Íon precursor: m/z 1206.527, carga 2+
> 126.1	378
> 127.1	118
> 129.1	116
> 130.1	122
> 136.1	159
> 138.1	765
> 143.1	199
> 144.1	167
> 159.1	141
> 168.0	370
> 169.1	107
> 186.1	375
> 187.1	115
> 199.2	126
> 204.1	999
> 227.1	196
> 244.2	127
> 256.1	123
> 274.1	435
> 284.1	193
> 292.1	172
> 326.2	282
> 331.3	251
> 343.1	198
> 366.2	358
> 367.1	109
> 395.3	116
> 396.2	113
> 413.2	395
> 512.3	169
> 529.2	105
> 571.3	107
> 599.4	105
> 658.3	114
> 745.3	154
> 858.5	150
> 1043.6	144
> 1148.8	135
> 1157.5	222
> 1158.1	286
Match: not identified
Observed mass: 2411.039 Da

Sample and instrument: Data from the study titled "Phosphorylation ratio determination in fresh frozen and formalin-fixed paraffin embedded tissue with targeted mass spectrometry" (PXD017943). Taxon: Homo sapiens. Spectra were acquired on Orbitrap Fusion Lumos. MS2 resolution: low (0.5 m/z tolerance).